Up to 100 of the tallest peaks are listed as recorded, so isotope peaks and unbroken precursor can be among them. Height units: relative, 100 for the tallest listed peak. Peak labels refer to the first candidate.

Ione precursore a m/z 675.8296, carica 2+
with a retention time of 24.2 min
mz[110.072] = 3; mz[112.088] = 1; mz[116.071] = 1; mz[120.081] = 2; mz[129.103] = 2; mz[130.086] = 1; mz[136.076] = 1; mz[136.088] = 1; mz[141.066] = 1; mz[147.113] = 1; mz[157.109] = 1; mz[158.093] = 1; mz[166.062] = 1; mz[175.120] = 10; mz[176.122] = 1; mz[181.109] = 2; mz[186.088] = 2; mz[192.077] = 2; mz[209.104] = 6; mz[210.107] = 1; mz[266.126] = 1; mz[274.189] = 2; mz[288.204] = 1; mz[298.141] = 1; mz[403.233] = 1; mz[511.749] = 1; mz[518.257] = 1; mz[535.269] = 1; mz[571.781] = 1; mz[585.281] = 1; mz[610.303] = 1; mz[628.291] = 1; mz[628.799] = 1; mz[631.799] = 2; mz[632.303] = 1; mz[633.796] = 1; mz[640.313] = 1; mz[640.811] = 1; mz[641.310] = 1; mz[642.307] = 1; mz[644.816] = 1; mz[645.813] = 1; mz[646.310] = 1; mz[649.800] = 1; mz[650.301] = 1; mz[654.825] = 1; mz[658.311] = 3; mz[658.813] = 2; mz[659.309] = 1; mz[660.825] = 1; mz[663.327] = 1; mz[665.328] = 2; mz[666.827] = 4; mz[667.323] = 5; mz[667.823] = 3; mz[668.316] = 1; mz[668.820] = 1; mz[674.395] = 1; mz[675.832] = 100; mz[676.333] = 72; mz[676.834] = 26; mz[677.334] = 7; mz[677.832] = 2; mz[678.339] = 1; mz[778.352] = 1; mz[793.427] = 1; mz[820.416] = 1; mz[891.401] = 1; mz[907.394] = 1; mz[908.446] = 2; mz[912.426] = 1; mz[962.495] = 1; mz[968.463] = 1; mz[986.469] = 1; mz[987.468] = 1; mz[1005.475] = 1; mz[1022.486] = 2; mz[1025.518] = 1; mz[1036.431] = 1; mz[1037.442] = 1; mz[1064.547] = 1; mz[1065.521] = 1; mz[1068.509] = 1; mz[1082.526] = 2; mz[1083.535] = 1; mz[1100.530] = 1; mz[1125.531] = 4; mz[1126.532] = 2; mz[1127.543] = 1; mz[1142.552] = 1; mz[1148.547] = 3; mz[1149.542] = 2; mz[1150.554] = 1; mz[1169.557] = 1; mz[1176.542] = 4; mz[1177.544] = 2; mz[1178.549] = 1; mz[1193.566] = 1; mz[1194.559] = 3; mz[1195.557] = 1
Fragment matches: -
ID: no reliable match

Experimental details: The proteins were cleaved with trypsin. Fragmentation by HCD.